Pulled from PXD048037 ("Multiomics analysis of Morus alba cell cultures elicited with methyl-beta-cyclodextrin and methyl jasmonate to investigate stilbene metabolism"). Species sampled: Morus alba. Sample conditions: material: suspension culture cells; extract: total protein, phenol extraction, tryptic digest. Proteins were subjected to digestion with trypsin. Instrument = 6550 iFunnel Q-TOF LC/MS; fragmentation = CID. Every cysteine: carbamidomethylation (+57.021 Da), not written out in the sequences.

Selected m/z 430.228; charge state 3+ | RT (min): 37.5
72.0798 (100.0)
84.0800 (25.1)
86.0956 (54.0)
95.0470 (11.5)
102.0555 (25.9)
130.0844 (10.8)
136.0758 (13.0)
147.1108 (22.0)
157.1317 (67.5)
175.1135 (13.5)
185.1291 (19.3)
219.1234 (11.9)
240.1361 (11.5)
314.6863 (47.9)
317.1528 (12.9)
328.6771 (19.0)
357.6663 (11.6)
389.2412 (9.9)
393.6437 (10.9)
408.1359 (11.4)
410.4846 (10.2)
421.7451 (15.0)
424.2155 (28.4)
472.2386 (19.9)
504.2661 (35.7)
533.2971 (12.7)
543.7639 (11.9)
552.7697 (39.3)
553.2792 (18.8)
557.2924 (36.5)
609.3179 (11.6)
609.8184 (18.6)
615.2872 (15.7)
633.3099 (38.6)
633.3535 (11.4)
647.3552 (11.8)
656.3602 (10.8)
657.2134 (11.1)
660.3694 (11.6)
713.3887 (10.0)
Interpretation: AIKDEVEDLEK (prob. 99%)
Modifications: none | Theoretical neutral mass: 1287.6558 Da | Intensity explained: 67% | Cleavages seen: 7 of 10 | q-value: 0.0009 | Observed mass: 1287.662 Da | Stretches of unproven order: K3-E5, L9-E10
Fragment matches:
m/z 147.1108: y1+ +K
m/z 389.2412: y3+ +LE
m/z 504.2661: y4+ +D
m/z 633.3099: y5+ +E
m/z 317.1528: y5++
m/z 552.7697: y9++
m/z 609.3179: y10++ +I
m/z 185.1291: b2+ +AI
m/z 557.2924: b5+ +KDE
m/z 656.3602: b6+ +V
m/z 130.0844: y1-NH3+
m/z 615.2872: y5-H2O+
m/z 543.7639: y9-H2O++
m/z 157.1317: a2+
m/z 424.2155: p-H2O+++
m/z 472.2386: internal-KDEV
m/z 72.0798: imm(V)
m/z 84.0800: imm(K-NH3)
m/z 86.0956: imm(L/I)
m/z 102.0555: imm(E)